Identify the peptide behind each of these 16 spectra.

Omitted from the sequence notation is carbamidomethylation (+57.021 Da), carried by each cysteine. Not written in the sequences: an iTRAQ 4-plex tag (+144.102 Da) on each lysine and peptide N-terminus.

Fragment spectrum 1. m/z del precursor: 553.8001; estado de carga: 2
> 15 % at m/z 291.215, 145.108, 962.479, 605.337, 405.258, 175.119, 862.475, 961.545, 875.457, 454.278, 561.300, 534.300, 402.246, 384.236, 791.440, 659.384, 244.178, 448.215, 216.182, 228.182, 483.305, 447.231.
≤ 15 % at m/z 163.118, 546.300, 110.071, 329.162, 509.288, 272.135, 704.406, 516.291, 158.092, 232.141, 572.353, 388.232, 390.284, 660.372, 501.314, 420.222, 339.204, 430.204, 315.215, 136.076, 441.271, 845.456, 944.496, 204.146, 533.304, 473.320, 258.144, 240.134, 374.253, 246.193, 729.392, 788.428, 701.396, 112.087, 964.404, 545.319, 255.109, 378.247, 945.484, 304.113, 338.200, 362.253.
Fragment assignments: y1 (175.119) | y4 (447.231) | y5 (546.300) | y6 (659.384) | y7 (788.428) | y8 (875.457) | b1 (232.141) | b3 (448.215) | b4 (561.300) | b5 (660.372) | y1-NH3 (158.092) | y2-NH3 (272.135) | b3-H2O (430.204) | b6-H2O (729.392) | a1 (204.146) | a3 (420.222) | a4 (533.304) | VSA-H2O internal (240.134) | VSA internal (258.144) | immonium R-NH3 (112.087) | whole tag (145.108)
Peptide: SSELVSANR
How sure: confident
Measured neutral mass: 1105.586 Da
Order not shown by the fragments: S6-N8

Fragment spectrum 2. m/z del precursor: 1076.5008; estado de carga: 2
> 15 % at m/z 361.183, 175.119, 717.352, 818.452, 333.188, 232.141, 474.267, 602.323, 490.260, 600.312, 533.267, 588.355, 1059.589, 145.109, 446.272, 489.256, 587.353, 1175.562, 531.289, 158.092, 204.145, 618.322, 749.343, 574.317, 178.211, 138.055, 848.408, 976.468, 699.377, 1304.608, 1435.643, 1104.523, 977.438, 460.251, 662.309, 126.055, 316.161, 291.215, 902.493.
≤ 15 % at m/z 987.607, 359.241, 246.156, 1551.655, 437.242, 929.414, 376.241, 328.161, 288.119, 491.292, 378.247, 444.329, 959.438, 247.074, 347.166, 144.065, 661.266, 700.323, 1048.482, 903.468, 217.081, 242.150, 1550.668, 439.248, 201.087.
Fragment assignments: y1 (175.119) | y2 (246.156) | y3 (333.188) | y5 (533.267) | y6 (662.309) | y7 (749.343) | y9 (976.468) | y10 (1104.523) | y11 (1175.562) | y13 (1435.643) | y14 (1550.668) | b1 (232.141) | b2 (361.183) | b3 (474.267) | b4 (602.323) | b5 (717.352) | b7 (977.438) | b8 (1048.482) | y1-NH3 (158.092) | y3-NH3 (316.161) | b5-NH3 (700.323) | a1 (204.145) | a3 (446.272) | EA internal (201.087) | SE internal (217.081) | LQ internal (242.150) | DM internal (247.074) | SEA internal (288.119) | AQQ internal (328.161) | whole tag (145.109)
Peptide: SELQDMEAQQVSEAESAR
How sure: confident
Measured neutral mass: 2150.987 Da
Order not shown by the fragments: M6-E7, Q10-V11, A14-E15

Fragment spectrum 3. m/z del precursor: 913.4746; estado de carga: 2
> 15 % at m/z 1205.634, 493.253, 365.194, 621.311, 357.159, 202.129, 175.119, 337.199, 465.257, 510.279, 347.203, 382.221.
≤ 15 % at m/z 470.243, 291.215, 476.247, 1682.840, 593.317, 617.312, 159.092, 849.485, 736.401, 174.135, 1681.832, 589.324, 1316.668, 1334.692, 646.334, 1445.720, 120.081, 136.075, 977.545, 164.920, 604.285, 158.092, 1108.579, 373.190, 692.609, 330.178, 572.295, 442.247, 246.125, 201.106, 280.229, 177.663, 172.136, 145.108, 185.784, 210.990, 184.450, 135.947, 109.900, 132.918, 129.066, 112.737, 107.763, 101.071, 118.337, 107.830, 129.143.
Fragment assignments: y1 (175.119) | y3 (347.203) | y4 (476.247) | y5 (589.324) | y6 (736.401) | y7 (849.485) | y8 (977.545) | y9 (1108.579) | y10 (1205.634) | b1 (202.129) | b2 (365.194) | b3 (493.253) | b4 (621.311) | y1-NH3 (158.092) | y3-NH3 (330.178) | y11-NH3 (1316.668) | b4-NH3 (604.285) | a1 (174.135) | a2 (337.199) | a3 (465.257) | a4 (593.317) | QPM internal (357.159) | MQL internal (373.190) | PMQL internal (470.243) | PMQLF internal (617.312) | immonium Q (101.071) | immonium F (120.081) | immonium Y (136.075) | whole tag (145.108)
Peptide: GYQQPMQLFIEATR
How sure: confident
Measured neutral mass: 1824.935 Da
Order not shown by the fragments: A12-T13

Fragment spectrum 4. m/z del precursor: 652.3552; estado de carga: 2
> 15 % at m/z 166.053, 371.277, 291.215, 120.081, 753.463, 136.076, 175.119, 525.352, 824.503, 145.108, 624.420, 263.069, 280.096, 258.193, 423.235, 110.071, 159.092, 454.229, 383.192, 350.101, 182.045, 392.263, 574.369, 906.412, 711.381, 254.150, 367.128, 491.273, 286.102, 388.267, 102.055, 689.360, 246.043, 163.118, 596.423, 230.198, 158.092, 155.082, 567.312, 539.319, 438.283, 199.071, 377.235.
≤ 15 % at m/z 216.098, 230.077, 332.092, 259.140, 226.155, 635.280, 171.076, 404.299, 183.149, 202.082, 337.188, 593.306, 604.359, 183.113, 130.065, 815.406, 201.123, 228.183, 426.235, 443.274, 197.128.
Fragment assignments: y1 (166.053) | y2 (280.096) | y3 (367.128) | b1 (258.193) | b2 (371.277) | b4 (525.352) | b5 (624.420) | b6 (753.463) | b7 (824.503) | y2-CH4SO (216.098) | y2-NH3 (263.069) | y3-NH3 (350.101) | a1 (230.198) | a5 (596.423) | PGV internal (254.150) | PGVE internal (383.192) | PGVEA internal (454.229) | PGVEAL internal (567.312) | immonium E (102.055) | whole tag (145.108)
Peptide: ILPGVEALSNM[+15.9949]
How sure: confident
Measured neutral mass: 1302.696 Da
Order not shown by the fragments: P3-G4

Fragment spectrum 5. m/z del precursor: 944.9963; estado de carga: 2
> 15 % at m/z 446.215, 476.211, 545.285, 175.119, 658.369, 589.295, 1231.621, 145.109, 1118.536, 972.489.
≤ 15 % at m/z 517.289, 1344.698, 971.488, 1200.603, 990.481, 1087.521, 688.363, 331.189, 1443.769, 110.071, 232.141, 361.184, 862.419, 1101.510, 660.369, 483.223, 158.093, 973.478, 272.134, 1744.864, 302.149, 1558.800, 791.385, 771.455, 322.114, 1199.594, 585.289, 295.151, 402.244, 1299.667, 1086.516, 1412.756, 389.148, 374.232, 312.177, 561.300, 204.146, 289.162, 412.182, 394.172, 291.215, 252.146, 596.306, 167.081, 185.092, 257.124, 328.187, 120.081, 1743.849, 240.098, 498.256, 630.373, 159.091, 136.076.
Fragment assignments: y1 (175.119) | y2 (289.162) | y3 (402.244) | y6 (791.385) | y7 (862.419) | y8 (990.481) | y9 (1118.536) | y10 (1231.621) | y11 (1344.698) | y12 (1443.769) | y13 (1558.800) | b1 (331.189) | b2 (446.215) | b3 (545.285) | b4 (658.369) | b5 (771.455) | y1-NH3 (158.093) | y2-NH3 (272.134) | y9-NH3 (1101.510) | a3 (517.289) | a4 (630.373) | QQ internal (257.124) | DVL internal (328.187) | immonium W (159.091) | whole tag (145.109)
Peptide: WDVLIQQATQCLNR
How sure: confident
Measured neutral mass: 1887.978 Da
Order not shown by the fragments: T9-C11

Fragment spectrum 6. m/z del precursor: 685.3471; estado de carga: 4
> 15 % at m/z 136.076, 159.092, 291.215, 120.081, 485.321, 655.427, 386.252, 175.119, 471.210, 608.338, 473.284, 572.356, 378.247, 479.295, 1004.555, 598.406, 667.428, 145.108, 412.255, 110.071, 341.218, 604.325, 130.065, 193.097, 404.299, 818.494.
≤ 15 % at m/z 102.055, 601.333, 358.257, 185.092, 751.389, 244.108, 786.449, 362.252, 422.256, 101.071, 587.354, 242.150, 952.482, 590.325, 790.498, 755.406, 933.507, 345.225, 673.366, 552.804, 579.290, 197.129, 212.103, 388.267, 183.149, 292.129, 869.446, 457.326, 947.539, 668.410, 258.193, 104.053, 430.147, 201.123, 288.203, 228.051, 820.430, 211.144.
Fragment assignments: y1 (291.215) | y2 (378.247) | y3 (479.295) | y4 (608.338) | y5 (755.406) | y6 (869.446) | b3 (386.252) | b4 (485.321) | b5 (598.406) | b6 (655.427) | b7 (818.494) | b8 (947.539) | b9 (1004.555) | y4-H2O (590.325) | y7-CH4SO (952.482) | a3 (358.257) | a4 (457.326) | a7 (790.498) | LAG internal (242.150) | GW internal (244.108) | YQ internal (292.129) | immonium Q (101.071) | immonium E (102.055) | immonium M (104.053) | immonium F (120.081) | immonium Y (136.076) | immonium W (159.092) | whole tag (145.108)
Peptide: GALVLGYEGWLAGYQM[+15.9949]NFETSK
How sure: confident
Measured neutral mass: 2737.359 Da
Order not shown by the fragments: G1-L3, W10-M16

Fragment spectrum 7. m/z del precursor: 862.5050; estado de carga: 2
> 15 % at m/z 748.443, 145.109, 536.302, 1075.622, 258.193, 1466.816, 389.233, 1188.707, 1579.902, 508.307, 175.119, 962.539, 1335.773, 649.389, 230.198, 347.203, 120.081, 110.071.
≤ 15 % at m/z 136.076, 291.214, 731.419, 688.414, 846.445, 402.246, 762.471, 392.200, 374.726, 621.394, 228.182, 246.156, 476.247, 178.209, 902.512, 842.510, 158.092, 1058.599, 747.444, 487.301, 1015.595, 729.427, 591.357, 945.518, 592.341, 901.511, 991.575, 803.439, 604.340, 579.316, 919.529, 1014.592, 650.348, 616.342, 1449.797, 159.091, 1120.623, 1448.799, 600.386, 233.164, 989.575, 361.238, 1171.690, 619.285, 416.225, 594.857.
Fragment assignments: y1 (175.119) | y2 (246.156) | y3 (347.203) | y4 (476.247) | y5 (748.443) | y7 (962.539) | y8 (1075.622) | y9 (1188.707) | y9++ (594.857) | y10 (1335.773) | y11 (1466.816) | b1 (258.193) | b2 (389.233) | b3 (536.302) | b4 (649.389) | b5 (762.471) | y1-NH3 (158.092) | y5-NH3 (731.419) | y6-NH3 (846.445) | y7-NH3 (945.518) | y8-NH3 (1058.599) | y9-NH3 (1171.690) | y11-H2O (1448.799) | y11-NH3 (1449.797) | a1 (230.198) | a2 (361.238) | a3 (508.307) | a4 (621.394) | MFL internal (392.200) | KE internal (402.246) | VDK internal (487.301) | LVDK internal (600.386) | VDKE internal (616.342) | immonium F (120.081) | whole tag (145.109)
Peptide: IMFLLVDKETAR
How sure: confident
Measured neutral mass: 1722.995 Da
Order not shown by the fragments: V6-D7

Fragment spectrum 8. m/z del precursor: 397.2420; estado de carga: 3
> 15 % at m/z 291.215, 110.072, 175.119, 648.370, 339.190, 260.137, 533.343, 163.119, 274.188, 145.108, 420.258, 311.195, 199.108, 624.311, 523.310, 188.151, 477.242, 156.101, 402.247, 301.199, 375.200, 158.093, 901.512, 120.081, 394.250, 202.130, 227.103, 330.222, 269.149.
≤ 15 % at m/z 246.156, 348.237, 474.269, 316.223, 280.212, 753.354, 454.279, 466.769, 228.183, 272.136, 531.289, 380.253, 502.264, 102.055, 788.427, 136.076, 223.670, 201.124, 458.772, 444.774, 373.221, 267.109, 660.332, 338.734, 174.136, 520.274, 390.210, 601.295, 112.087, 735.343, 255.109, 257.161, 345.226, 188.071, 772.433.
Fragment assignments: y1 (175.119) | y2 (274.188) | y4 (531.289) | y5 (660.332) | y6++ (466.769) | b3++ (330.222) | b4++ (394.250) | b5++ (458.772) | y1-NH3 (158.093) | y2-NH3 (257.161) | immonium E (102.055) | immonium R-NH3 (112.087) | whole tag (145.108)
Peptide: LKEQEVR
How sure: confident
Measured neutral mass: 1188.704 Da
Order not shown by the fragments: none

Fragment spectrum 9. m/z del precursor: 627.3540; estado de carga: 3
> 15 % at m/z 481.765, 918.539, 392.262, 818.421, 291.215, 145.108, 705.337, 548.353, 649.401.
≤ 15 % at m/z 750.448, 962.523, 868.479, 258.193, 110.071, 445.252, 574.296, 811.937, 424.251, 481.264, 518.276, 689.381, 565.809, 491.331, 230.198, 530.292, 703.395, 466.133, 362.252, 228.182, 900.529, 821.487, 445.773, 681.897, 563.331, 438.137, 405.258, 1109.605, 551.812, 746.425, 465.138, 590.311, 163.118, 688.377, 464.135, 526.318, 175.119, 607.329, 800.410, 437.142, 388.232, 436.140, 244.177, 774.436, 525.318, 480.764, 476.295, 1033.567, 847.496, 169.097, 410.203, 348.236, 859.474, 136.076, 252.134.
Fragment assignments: y1 (291.215) | y2 (392.262) | y3 (491.331) | y4 (548.353) | y5 (649.401) | y6 (750.448) | y7 (821.487) | y8 (918.539) | y9 (1033.567) | y11++ (681.897) | y13++ (811.937) | b1 (258.193) | b3 (518.276) | b5 (847.496) | b5++ (424.251) | b6 (962.523) | b6++ (481.765) | b7++ (530.292) | b8++ (565.809) | y8-H2O (900.529) | b9-H2O++ (607.329) | a1 (230.198) | PA internal (169.097) | KD internal (388.232) | GKD internal (445.252) | EGKD internal (574.296) | MEGK internal (590.311) | whole tag (145.108)
Peptide: LMEGKDPATTGVTK
How sure: confident
Measured neutral mass: 1879.040 Da
Order not shown by the fragments: M2-E3, G4-K5

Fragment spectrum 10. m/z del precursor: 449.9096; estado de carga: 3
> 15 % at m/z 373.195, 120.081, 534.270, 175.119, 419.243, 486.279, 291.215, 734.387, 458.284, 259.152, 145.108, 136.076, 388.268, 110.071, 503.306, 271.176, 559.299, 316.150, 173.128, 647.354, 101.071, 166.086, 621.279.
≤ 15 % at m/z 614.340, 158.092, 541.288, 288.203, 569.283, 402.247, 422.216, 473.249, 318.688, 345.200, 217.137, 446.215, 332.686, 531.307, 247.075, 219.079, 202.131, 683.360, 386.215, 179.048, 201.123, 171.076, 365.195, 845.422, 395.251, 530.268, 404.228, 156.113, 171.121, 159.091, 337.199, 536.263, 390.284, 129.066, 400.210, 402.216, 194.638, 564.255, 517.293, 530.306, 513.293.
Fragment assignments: y1 (175.119) | y2 (288.203) | y3 (419.243) | y4 (534.270) | y5 (647.354) | y6 (734.387) | b1 (259.152) | b2 (373.195) | b3 (486.279) | b4 (614.340) | y1-NH3 (158.092) | y2-NH3 (271.176) | y3-NH3 (402.216) | y7-NH3 (845.422) | b5-H2O (683.360) | a2 (345.200) | a3 (458.284) | SL-CO internal (173.128) | SL internal (201.123) | DM-CO internal (219.079) | DM internal (247.075) | SLD internal (316.150) | immonium Q (101.071) | whole tag (145.108)
Peptide: NNLQSLDMIR
How sure: confident
Measured neutral mass: 1346.707 Da
Order not shown by the fragments: none

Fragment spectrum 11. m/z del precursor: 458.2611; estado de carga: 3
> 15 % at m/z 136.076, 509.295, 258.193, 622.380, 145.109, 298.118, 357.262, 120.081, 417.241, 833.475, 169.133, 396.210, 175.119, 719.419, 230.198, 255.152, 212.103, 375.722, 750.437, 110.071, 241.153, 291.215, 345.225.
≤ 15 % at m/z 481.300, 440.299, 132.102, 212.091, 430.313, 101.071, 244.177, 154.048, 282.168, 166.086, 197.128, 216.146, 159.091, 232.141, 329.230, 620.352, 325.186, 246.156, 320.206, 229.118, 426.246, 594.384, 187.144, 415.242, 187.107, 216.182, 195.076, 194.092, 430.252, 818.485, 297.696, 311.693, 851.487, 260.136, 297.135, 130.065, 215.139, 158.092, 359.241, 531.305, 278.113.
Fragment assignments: y1 (132.102) | b1 (282.168) | b2 (396.210) | b3 (509.295) | b3++ (255.152) | b4 (622.380) | b4++ (311.693) | b5 (750.437) | b5++ (375.722) | b6 (851.487) | b6++ (426.246) | y2-NH3 (229.118) | b6-H2O (833.475) | b6-H2O++ (417.241) | a3 (481.300) | a4 (594.384) | TL-CO internal (187.144) | TL-H2O internal (197.128) | TL internal (215.139) | YN internal (278.113) | immonium Q (101.071) | immonium H (110.071) | immonium Y (136.076) | whole tag (145.109)
Peptide: HNLLQTLYNI
How sure: confident
Measured neutral mass: 1371.761 Da
Order not shown by the fragments: L7-N9

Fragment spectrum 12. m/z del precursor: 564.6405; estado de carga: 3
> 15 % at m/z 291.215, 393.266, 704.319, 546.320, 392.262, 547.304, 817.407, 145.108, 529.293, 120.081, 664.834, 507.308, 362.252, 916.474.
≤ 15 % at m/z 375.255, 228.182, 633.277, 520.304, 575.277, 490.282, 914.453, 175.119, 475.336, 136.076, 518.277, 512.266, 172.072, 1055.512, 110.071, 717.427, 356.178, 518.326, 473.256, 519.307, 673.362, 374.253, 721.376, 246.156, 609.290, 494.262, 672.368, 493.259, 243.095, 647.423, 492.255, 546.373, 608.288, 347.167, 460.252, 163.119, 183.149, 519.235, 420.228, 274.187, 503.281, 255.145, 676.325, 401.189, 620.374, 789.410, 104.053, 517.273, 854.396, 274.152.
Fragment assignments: y1 (291.215) | y2 (362.252) | y3 (475.336) | y4 (546.373) | y5 (647.423) | b3 (519.235) | b4 (633.277) | b5 (704.319) | b7 (914.453) | y1-NH3 (274.187) | a5 (676.325) | immonium M (104.053) | whole tag (145.108)
Peptide: MQDNAPLMTALAK
How sure: confident
Measured neutral mass: 1690.900 Da
Order not shown by the fragments: M1-D3, P6-L7

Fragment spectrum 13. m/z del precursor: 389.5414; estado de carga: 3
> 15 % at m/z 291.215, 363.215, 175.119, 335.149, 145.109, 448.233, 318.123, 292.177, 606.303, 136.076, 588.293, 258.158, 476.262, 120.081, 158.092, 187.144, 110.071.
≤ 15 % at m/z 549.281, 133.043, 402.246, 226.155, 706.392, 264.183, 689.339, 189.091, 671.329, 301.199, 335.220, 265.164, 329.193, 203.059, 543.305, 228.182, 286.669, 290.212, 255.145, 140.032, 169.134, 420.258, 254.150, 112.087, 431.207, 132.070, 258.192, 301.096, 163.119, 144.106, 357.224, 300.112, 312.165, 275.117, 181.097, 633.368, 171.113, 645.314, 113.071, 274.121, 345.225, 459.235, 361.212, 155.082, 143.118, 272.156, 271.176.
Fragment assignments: y1 (175.119) | y2 (335.149) | y3 (448.233) | y4 (549.281) | y5 (606.303) | b1 (292.177) | b2 (363.215) | y1-NH3 (158.092) | y2-NH3 (318.123) | y3-NH3 (431.207) | y5-H2O (588.293) | y6-H2O (689.339) | b4-H2O (543.305) | a1 (264.183) | a2 (335.220) | IC internal (274.121) | immonium R-NH3 (112.087) | immonium F (120.081) | immonium C(cam) (133.043) | whole tag (145.109)
Peptide: FAPTGTICR
How sure: confident
Measured neutral mass: 1165.602 Da
Order not shown by the fragments: P3-T4

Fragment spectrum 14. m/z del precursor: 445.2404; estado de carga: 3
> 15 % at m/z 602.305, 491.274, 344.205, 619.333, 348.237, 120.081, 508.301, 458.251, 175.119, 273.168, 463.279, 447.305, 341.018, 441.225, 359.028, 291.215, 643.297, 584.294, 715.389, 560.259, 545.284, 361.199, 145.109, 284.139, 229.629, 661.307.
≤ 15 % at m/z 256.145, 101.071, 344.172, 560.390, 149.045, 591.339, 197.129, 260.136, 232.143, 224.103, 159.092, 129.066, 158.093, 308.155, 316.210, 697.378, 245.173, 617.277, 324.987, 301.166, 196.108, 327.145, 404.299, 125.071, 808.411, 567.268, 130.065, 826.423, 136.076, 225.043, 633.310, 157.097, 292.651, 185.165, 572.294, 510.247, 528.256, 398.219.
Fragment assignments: y1 (175.119) | y2 (361.199) | y3 (458.251) | y3++ (229.629) | y4 (545.284) | y5 (602.305) | y6 (715.389) | b1 (273.168) | b2 (344.205) | b3 (491.274) | b4 (619.333) | y1-NH3 (158.093) | y2-NH3 (344.172) | y3-NH3 (441.225) | y4-NH3 (528.256) | y5-H2O (584.294) | y5-H2O++ (292.651) | y6-H2O (697.378) | y7-NH3 (826.423) | a1 (245.173) | a2 (316.210) | a3 (463.279) | a4 (591.339) | PW-CO internal (256.145) | PW internal (284.139) | immonium Q (101.071) | immonium F (120.081) | immonium W (159.092) | whole tag (145.109)
Peptide: QAFQIGSPWR
How sure: confident
Measured neutral mass: 1332.699 Da
Order not shown by the fragments: none

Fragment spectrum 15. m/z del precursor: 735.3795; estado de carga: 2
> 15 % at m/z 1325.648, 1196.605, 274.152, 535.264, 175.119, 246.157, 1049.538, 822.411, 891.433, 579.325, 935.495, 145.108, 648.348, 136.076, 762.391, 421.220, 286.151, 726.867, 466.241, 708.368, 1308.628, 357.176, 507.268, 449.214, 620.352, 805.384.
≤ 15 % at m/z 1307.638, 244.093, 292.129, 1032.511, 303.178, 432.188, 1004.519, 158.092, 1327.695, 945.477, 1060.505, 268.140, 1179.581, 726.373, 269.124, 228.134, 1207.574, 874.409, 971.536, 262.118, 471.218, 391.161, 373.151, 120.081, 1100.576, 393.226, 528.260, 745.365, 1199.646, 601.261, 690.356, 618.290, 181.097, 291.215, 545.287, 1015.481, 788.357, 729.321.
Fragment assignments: y1 (175.119) | y2 (303.178) | y3 (466.241) | y4 (579.325) | y5 (708.368) | y6 (822.411) | y7 (935.495) | y8 (1049.538) | y9 (1196.605) | b1 (274.152) | b2 (421.220) | b3 (535.264) | b4 (648.348) | b5 (762.391) | b6 (891.433) | b7 (1004.519) | y1-NH3 (158.092) | y2-NH3 (286.151) | y3-NH3 (449.214) | y5-H2O (690.356) | y6-NH3 (805.384) | y8-NH3 (1032.511) | y9-NH3 (1179.581) | b5-NH3 (745.365) | b6-NH3 (874.409) | a1 (246.157) | a2 (393.226) | a3 (507.268) | a4 (620.352) | precursor-H2O++ (726.373) | precursor-NH3++ (726.867) | NL internal (228.134) | NE internal (244.093) | FN internal (262.118) | YQ internal (292.129) | LNE internal (357.176) | NLNE internal (471.218) | immonium F (120.081) | immonium Y (136.076) | whole tag (145.108)
Peptide: EFNLNELYQR
How sure: confident
Measured neutral mass: 1468.744 Da
Order not shown by the fragments: none

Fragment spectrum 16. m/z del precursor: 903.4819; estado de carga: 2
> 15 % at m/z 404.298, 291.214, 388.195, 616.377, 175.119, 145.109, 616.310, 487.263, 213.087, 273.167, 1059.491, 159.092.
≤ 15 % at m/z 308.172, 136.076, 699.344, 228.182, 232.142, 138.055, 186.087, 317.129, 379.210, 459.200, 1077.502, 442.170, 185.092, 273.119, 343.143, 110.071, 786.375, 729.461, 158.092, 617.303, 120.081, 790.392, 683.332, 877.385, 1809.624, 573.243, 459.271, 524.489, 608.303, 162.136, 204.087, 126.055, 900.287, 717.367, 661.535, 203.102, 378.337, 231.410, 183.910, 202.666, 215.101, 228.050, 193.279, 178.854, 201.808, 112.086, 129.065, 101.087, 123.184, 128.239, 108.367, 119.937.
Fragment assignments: y1 (291.214) | y2 (404.298) | y4 (616.377) | y5 (729.461) | b1 (273.167) | b2 (388.195) | b3 (487.263) | b4 (616.310) | b6 (877.385) | b8 (1077.502) | b5-H2O (699.344) | b8-H2O (1059.491) | a3 (459.271) | PD-CO internal (185.092) | PD internal (213.087) | DV internal (215.101) | whole tag (145.109)
Peptide: QDVETCLSIPDIK
How sure: confident
Measured neutral mass: 1804.949 Da
Order not shown by the fragments: T5-C6, L7-S8, P10-D11

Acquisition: The sample was obtained from Mus musculus. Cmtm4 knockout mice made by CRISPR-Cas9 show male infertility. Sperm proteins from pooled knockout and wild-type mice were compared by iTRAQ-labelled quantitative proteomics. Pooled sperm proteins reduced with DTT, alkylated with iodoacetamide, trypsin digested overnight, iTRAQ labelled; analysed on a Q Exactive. Experimental condition: material: sperm; itraq mix: Cmtm4 knockout and wild type. Proteolysis: trypsin. Mass spectrometer used: Q Exactive.